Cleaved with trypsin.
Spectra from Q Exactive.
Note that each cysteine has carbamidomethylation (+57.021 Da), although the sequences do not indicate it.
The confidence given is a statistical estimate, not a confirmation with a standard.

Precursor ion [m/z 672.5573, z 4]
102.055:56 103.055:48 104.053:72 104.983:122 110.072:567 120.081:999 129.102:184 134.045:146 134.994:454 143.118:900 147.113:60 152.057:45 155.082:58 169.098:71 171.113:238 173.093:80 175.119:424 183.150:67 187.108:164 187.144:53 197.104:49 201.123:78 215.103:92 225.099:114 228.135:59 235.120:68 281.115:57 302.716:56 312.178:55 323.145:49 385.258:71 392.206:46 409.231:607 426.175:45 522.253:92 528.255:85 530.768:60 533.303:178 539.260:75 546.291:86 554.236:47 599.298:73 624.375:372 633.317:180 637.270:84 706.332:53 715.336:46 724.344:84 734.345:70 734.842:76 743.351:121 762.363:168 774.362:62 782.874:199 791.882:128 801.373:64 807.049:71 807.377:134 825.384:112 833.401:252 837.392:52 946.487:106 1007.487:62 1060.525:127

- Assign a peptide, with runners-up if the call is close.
  GLGSSHGQTLS[+79.9663]PGGSSHNLAESHPHR (confidence 90%)

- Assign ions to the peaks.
  m/z 175.119: y_1
m/z 312.178: y_2
m/z 409.231: y_3
m/z 546.291: y_4
m/z 633.317: y_5
m/z 762.363: y_6
m/z 833.401: y_7
m/z 946.487: y_8
m/z 1060.525: y_9
m/z 530.768: y_9^2
m/z 599.298: y_10^2
m/z 743.351: y_14^2
m/z 791.882: y_15^2
m/z 528.255: y_15^3
m/z 171.113: b_2
m/z 228.135: b_3
m/z 539.260: b_6
m/z 724.344: b_8
m/z 825.384: b_9
m/z 392.206: y_3-17
m/z 522.253: y_9-17^2
m/z 734.345: y_14-18^2
m/z 734.842: y_14-17^2
m/z 782.874: y_15-18^2
m/z 706.332: b_8-18
m/z 807.377: b_9-18
m/z 1007.487: b_11-98
m/z 143.118: a_2
m/z 155.082: int PG
m/z 197.104: int SH-28
m/z 225.099: int SH
m/z 235.120: int HP
m/z 323.145: int HGQ
m/z 426.175: int SSHN
m/z 102.055: imm E
m/z 110.072: imm H

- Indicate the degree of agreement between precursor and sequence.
  m/z (calc) = 672.5572; error = +0.1 ppm.

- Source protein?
  MHD domain-containing protein (NCU04427, Q7RZ47), residues 331 to 356.

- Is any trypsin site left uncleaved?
  No.

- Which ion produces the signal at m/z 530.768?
  The ion y_9^2 accounts for m/z 530.768: the last 9 residues (NLAESHPHR), charge 2+.